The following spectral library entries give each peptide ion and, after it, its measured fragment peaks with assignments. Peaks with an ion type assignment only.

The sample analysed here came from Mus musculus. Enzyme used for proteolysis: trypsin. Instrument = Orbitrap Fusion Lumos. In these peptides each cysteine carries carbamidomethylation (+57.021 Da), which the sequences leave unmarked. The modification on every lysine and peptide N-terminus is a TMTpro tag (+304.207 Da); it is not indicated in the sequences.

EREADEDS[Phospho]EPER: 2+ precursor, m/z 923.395
1573.677 [21] <b11-H3PO4>
1347.593 [34] <b9-H3PO4>
1218.553 [19] <b8-H3PO4>
1158.450 [6] <y10-H3PO4>
1149.531 [55] <b7>
1131.523 [6] <b7-H2O>
1034.505 [12] <b6>
1029.410 [8] <y9-H3PO4>
905.462 [100] <b5>
888.436 [10] <b5-NH3>
843.346 [65] <y7-H3PO4>
787.347 [6] <b11-H3PO4++>
722.830 [6] <b10-H3PO4++>
719.401 [6] <b3>
714.303 [12] <y6-H3PO4>
691.405 [6] <a3>
674.301 [6] <b9-H3PO4++>
657.781 [10] <y11-H3PO4++>
599.277 [51] <y5-H3PO4>
590.356 [11] <b2>
530.256 [14] <y4>
434.256 [10] <b1>
401.213 [76] <y3>
384.187 [23] <y3-NH3>
383.203 [6] <y3-H2O>
175.118 [58] <y1>
Match confidence: very high, 99%